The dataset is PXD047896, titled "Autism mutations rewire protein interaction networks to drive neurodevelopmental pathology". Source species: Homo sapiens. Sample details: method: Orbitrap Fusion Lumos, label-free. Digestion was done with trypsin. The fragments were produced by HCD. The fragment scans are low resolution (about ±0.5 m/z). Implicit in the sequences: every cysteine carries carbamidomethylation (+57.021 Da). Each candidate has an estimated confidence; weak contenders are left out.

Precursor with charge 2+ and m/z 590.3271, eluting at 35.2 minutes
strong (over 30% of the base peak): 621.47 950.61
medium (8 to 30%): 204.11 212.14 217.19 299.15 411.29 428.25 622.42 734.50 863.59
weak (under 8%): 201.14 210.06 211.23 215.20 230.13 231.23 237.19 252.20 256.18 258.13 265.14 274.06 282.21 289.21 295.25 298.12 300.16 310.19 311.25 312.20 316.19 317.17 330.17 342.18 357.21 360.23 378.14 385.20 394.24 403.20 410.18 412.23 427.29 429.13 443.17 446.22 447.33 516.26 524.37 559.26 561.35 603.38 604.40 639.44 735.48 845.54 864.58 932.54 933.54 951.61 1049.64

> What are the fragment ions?
312.20  y2 +HR
411.29  y3 +V
524.37  y4 +I
621.47  y5 +P
311.25  y5++
734.50  y6 +L
863.59  y7 +E
950.61  y8 +S
230.13  b2 +[+43.0058]-SV
317.17  b3 +S
446.22  b4 +E
295.25  y2-NH3
604.40  y5-NH3
212.14  b2-H2O
299.15  b3-H2O
428.25  b4-H2O
412.23  y3 isotope
429.13  b4-H2O isotope
622.42  y5 isotope
735.48  y6 isotope
864.58  y7 isotope
951.61  y8 isotope

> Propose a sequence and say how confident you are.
{"[+43.0058]-SVSELPIVHR": "85%"}